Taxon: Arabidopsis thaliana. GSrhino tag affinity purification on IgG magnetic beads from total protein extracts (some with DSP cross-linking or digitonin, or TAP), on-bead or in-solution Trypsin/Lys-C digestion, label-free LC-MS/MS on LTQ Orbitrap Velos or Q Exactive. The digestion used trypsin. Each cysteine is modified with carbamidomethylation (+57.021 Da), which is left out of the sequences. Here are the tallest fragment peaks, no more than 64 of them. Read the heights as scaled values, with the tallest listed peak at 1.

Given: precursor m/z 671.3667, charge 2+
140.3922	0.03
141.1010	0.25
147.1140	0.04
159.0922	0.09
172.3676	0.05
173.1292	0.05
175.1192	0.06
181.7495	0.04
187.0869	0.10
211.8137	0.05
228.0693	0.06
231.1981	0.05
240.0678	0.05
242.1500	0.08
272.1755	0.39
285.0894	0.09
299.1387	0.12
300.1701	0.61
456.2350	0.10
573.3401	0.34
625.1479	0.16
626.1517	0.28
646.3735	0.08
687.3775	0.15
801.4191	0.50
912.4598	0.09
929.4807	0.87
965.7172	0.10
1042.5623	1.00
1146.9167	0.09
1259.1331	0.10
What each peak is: 159.0922 [Imm-W], 175.1192 [y1], 242.1500 [internal IQ], 272.1755 [a2], 300.1701 [b2], 456.2350 [y8-H2O 2+], 573.3401 [y5], 687.3775 [y6], 801.4191 [y7], 912.4598 [y8-NH3], 929.4807 [y8], 1042.5623 [y9]
Likeliest peptide: IWIQNNPTSIR
ID confidence: 0.99
Modified residues: none | Monoisotopic mass: 1340.7201 Da | Error: -0.9 ppm | Share of listed intensity explained: 71% | Backbone bonds with an ion: 6 of 10 | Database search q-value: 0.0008 | Neutral mass: 1340.719 Da